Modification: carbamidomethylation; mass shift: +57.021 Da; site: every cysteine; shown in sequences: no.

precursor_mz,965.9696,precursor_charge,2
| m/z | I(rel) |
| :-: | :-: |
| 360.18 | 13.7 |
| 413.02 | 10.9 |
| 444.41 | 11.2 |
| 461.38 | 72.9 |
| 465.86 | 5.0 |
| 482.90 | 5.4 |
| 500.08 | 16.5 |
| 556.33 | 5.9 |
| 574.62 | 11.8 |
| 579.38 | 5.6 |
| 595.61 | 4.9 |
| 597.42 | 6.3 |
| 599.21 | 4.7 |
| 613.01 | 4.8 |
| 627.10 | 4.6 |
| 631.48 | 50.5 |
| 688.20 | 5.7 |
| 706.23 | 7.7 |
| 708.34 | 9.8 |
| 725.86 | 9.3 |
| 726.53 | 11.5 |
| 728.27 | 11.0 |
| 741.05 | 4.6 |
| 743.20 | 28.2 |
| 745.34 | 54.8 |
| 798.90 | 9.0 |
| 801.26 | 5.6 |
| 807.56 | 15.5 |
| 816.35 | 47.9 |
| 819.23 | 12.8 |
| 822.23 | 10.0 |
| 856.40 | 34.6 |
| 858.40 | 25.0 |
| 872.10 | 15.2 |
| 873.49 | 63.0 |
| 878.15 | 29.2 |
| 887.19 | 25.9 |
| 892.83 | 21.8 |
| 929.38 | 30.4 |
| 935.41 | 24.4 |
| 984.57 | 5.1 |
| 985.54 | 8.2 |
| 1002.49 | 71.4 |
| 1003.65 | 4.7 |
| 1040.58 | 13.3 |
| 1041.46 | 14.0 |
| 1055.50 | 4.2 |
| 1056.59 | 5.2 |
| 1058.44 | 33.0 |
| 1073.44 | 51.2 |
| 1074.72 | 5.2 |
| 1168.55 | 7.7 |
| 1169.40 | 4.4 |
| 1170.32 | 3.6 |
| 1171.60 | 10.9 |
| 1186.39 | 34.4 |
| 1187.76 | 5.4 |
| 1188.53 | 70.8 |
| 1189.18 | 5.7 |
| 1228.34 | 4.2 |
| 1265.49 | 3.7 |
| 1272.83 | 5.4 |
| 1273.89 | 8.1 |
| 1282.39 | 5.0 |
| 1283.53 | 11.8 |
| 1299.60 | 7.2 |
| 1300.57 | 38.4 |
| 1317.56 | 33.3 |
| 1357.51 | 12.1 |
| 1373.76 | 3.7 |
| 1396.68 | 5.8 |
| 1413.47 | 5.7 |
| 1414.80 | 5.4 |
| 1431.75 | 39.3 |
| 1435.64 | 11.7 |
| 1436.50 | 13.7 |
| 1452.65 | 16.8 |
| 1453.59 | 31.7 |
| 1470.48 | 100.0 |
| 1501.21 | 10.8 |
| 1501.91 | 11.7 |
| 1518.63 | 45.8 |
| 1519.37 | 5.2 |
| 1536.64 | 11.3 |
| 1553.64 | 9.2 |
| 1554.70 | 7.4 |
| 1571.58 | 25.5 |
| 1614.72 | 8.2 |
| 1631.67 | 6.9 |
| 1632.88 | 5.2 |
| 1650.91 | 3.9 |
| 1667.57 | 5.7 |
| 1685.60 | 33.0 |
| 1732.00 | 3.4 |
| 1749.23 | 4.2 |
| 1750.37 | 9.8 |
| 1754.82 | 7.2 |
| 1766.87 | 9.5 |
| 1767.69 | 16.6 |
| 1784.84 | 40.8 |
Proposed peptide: AVELSNEN[Deamidated]AEQNGITNVK
Estimated probability: 99%
Precursor error: -1.7 ppm
Share of listed intensity explained: 74%
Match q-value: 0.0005
Protein match: Uncharacterized protein YbxB (ybxB, P37872)
Location: 94-111
Protein's organism: Bacillus subtilis
Residues the ladder does not order: A1-E3
Assignments: 360.18: y3; 461.38: y4; 631.48: y6; 745.34: y7; 873.49: y8; 1002.49: y9; 1073.44: y10; 1188.53: y11; 1317.56: y12; 1431.75: y13; 1518.63: y14; 1631.67: y15; 816.35: y15++; 413.02: b4; 500.08: b5; 743.20: b7; 858.40: b8; 929.38: b9; 1058.44: b10; 1186.39: b11; 1300.57: b12; 1357.51: b13; 1470.48: b14; 1571.58: b15; 1685.60: b16; 1784.84: b17; 556.33: y5-H2O; 728.27: y7-NH3; 984.57: y9-H2O; 985.54: y9-NH3; 1055.50: y10-H2O; 1056.59: y10-NH3; 1171.60: y11-NH3; 1299.60: y12-H2O; 1413.47: y13-H2O; 1614.72: y15-NH3; 807.56: y15-H2O++; 872.10: y16-H2O++; 597.42: b6-NH3; 1041.46: b10-NH3; 1168.55: b11-H2O; 1282.39: b12-H2O; 1283.53: b12-NH3; 1452.65: b14-H2O; 1453.59: b14-NH3; 1553.64: b15-H2O; 1667.57: b16-H2O; 1766.87: b17-H2O; 1767.69: b17-NH3; 1003.65: y9 M+1

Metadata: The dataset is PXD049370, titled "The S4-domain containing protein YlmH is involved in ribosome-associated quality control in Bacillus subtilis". This one is from Bacillus subtilis subsp. subtilis str. 168. Sample details: strain: 168; material: cells; medium: LB; extract: anti-FLAG affinity pull-down, in-gel tryptic digest. The sample was digested using trypsin. Recorded on Q Exactive Plus. Low-resolution MS/MS; allow 0.5 m/z on fragment masses.